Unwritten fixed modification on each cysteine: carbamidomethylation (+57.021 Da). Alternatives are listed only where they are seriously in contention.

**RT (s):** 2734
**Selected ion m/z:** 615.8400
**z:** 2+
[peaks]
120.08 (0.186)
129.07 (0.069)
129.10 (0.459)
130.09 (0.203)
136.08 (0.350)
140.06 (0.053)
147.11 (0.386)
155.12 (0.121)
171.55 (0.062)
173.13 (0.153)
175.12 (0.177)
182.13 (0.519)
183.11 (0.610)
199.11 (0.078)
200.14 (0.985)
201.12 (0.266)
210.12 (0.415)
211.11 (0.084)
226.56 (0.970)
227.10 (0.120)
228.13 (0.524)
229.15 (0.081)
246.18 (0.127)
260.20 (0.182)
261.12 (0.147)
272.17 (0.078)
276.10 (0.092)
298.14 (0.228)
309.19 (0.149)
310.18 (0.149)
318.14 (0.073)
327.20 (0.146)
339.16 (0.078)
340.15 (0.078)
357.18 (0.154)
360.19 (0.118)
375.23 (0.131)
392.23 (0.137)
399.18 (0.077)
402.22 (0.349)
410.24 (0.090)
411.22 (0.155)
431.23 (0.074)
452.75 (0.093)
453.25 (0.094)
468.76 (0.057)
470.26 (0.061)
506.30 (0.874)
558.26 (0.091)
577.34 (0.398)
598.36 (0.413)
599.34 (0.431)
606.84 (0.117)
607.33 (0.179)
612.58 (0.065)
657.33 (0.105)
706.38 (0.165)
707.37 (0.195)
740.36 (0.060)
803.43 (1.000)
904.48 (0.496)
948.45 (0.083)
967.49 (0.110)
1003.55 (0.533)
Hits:
- QVVTPEAPYVK - almost certain
Mass error: -0.1 ppm; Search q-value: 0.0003; Protein match: Bifunctional UDP-sugar hydrolase/5'-nucleotidase (CBS1_01430, A0ABX5QQ00); Location: 295-305; Precursor neutral mass: 1229.665 Da; Specificity: one end was not made by the enzyme
Interpreted peaks:
y7+	803.43
a2+	200.14
y4+	506.30
int VT-H2O	183.11
y9+	1003.55
b2+	228.13
y8+	904.48
y1-H2O+	129.10
b2-H2O+	210.12
y5+	577.34
y1+	147.11
Y immonium	136.08
y7++	402.22
int VT	201.12
int PEA	298.14
y1-NH3+	130.09
b7-H2O+	707.37
precursor-NH3++	607.33
y6+	706.38
b4-NH3+	411.22
int VT-CO	173.13
b3-H2O+	309.19
b3-NH3+	310.18
int PY	261.12
b3+	327.20
y2+	246.18
int PE	227.10
int PYV	360.19
precursor-H2O++	606.84
b9-H2O+	967.49
int PEAPYV	657.33
y8++ M+1	453.25
y8++	452.75
int PEAPY	558.26
b4-H2O+	410.24
b2-NH3+	211.11
y2-NH3+	229.15
int TP	199.11

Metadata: Organism of origin: Fervidobacterium changbaicum. Recorded for this sample: strain: CBS-1; genome: CP026721. The peptides result from digestion with trypsin. Mass spectrometer: Orbitrap Exploris 480.